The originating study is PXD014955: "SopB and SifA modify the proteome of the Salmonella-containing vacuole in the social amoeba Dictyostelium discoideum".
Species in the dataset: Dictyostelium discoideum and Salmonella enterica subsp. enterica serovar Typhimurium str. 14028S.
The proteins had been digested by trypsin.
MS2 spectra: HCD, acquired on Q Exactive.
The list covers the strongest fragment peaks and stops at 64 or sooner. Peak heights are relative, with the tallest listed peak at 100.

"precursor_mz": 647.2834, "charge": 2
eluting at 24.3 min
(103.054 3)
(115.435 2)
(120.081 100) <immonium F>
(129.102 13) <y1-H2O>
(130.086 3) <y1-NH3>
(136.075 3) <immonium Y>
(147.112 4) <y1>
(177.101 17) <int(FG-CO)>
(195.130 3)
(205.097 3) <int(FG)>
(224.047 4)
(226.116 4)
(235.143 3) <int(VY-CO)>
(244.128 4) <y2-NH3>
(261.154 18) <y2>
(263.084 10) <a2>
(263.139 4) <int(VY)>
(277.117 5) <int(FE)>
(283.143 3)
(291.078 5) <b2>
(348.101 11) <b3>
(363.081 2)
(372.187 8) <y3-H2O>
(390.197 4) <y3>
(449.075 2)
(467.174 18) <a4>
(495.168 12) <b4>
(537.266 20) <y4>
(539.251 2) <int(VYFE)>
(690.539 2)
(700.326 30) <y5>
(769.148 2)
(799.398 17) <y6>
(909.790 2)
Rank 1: C[+39.9949]FGFVYFENK (0.75); alternatively other (0.25)
Precursor neutral mass: 1292.552 Da